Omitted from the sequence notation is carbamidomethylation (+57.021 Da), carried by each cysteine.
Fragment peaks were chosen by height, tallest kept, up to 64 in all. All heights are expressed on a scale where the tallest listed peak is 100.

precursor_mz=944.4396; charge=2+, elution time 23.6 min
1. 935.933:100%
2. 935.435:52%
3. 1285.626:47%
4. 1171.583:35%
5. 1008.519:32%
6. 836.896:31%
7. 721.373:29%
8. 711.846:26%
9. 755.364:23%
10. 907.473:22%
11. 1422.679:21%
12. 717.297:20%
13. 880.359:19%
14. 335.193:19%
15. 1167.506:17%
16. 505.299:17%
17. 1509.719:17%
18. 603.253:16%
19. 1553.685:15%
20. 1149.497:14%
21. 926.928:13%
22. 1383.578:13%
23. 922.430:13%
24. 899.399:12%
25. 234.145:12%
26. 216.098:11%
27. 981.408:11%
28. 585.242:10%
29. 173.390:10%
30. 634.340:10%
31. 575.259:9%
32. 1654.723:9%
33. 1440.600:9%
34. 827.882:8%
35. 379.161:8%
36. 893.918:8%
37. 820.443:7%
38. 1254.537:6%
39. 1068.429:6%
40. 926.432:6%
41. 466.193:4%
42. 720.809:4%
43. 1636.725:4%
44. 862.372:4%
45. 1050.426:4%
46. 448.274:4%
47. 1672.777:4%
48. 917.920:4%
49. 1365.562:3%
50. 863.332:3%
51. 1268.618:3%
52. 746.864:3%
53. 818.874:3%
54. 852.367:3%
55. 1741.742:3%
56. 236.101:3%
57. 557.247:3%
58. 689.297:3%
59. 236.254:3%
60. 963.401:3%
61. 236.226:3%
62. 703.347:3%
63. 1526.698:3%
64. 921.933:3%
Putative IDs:
1) TNYSHNYTSVSEGLTSK (confidence 99%)
Mods: none; Error: +0.0 ppm; Explained intensity: 89%; Bonds covered: 15 of 16; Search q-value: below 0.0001; From protein: Leucine-specific-binding protein (livK, A0A0D8FQH3); Location: 299-315; Taxon: Ferrimicrobium acidiphilum; Neutral mass: 1886.865 Da; Termini: one end was not made by the enzyme
Fragment annotation:
1. 935.933:100% [precursor-NH3^2]
2. 935.435:52% [precursor-H2O^2]
3. 1285.626:47% [y12]
4. 1171.583:35% [y11]
5. 1008.519:32% [y10]
6. 836.896:31% [y15^2]
7. 721.373:29% [y7]
8. 711.846:26% [y13^2]
9. 755.364:23% [y14^2]
10. 907.473:22% [y9]
11. 1422.679:21% [y13]
12. 717.297:20% [b6]
13. 880.359:19% [b7]
14. 335.193:19% [y3]
15. 1167.506:17% [b10]
16. 505.299:17% [y5]
17. 1509.719:17% [y14]
18. 603.253:16% [b5]
19. 1553.685:15% [b14]
20. 1149.497:14% [b10-H2O]
21. 926.928:13% [?]
22. 1383.578:13% [b12]
23. 922.430:13% [?]
24. 899.399:12% [?]
25. 234.145:12% [y2]
26. 216.098:11% [b2]
27. 981.408:11% [b8]
28. 585.242:10% [b5-H2O]
29. 173.390:10% [?]
30. 634.340:10% [y6]
31. 575.259:9% [a5]
32. 1654.723:9% [b15]
33. 1440.600:9% [b13]
34. 827.882:8% [?]
35. 379.161:8% [b3]
36. 893.918:8% [y16^2]
37. 820.443:7% [y8]
38. 1254.537:6% [b11]
39. 1068.429:6% [b9]
40. 926.432:6% [?]
41. 466.193:4% [b4]
42. 720.809:4% [b13^2]
43. 1636.725:4% [b15-H2O]
44. 862.372:4% [b16-H2O^2]
45. 1050.426:4% [b9-H2O]
46. 448.274:4% [y4]
47. 1672.777:4% [y15]
48. 917.920:4% [?]
49. 1365.562:3% [b12-H2O]
50. 863.332:3% [b7-NH3]
51. 1268.618:3% [?]
52. 746.864:3% [?]
53. 818.874:3% [b15-H2O^2]
54. 852.367:3% [a7]
55. 1741.742:3% [?]
56. 236.101:3% [?]
57. 557.247:3% [?]
58. 689.297:3% [a6]
59. 236.254:3% [?]
60. 963.401:3% [b8-H2O]
61. 236.226:3% [?]
62. 703.347:3% [?]
63. 1526.698:3% [?]
64. 921.933:3% [?]

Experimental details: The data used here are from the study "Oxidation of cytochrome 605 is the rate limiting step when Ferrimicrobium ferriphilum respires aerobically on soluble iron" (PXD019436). Derived from Ferrimicrobium acidiphilum DSM 19497. Sample conditions: run type: fraction series; strain: DSM 19497; material: cells; fraction: basic reverse phase fraction 07. Protease used: trypsin. Acquisition details: instrument Orbitrap Fusion, fragmentation HCD.